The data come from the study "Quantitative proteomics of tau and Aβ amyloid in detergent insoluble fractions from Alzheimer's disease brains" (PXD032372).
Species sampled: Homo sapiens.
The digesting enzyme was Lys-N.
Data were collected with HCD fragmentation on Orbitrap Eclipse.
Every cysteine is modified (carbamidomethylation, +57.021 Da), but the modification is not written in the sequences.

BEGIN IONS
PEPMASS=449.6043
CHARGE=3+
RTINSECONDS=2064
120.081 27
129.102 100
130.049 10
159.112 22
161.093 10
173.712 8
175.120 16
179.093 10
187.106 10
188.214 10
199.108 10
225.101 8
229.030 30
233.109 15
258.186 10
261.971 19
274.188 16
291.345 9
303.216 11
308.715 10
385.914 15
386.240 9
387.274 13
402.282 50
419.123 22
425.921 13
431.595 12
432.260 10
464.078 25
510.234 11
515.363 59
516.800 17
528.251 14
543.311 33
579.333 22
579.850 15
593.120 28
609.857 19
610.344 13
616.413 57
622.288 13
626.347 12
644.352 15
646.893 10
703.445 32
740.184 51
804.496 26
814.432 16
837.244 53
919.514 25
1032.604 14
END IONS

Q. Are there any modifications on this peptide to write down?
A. None to report.

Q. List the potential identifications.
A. KSVIDTSTIVRK
Confidence: 99%
Runners-up: -

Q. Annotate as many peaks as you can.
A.
  129.102 y1-H2O
  199.108 b2-NH3
  258.186 y4++
  303.216 y2
  308.715 y5++
  402.282 y3
  515.363 y4
  516.800 y9++
  543.311 b5
  609.857 y11++
  616.413 y5
  626.347 b6-H2O
  644.352 b6
  703.445 y6
  804.496 y7
  814.432 b8-H2O
  919.514 y8
  1032.604 y9

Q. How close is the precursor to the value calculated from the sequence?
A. theoretical_mz=449.6049; error=-1.4 ppm.